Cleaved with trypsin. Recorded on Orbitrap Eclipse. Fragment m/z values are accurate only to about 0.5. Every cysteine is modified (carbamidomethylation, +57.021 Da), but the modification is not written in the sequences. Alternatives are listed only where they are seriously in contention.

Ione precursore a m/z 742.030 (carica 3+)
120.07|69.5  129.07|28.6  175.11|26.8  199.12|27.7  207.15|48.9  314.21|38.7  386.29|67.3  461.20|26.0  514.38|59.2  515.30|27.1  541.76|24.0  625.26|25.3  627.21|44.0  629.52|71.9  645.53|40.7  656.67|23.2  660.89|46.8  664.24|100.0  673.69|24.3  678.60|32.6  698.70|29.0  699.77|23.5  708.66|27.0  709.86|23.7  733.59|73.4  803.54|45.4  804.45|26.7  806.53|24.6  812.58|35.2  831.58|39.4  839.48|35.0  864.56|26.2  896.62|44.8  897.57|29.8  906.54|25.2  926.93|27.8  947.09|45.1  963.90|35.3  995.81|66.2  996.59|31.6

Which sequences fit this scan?
FSPTDFLAKM[Oxidation]EEANIQPNR
Confidence in the match: secure, 99%

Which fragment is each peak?
* 120.07 = immonium F
* 175.11 = y1
* 207.15 = a2
* 314.21 = b3-H2O or y5²⁺
* 386.29 = y3
* 514.38 = y4
* 515.30 = y4 iso1
* 627.21 = y5
* 664.24 = y17³⁺
* 673.69 = y11²⁺
* 733.59 = b13-H2O²⁺
* 812.58 = y7
* 896.62 = y15²⁺
* 947.09 = y16²⁺
* 995.81 = y17²⁺

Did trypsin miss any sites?
1, namely after K9.

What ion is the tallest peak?
The peak at m/z 664.24 is the ion y17³⁺, which here means the last 17 residues (PTDFLAKMEEANIQPNR), charge 3+.

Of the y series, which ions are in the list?
y1, y3, y4, y5, y7, y11, y15, y16 and y17.

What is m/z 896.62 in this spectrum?
The m/z 896.62 peak is y15²⁺, meaning the last 15 residues (DFLAKMEEANIQPNR), charge 2+.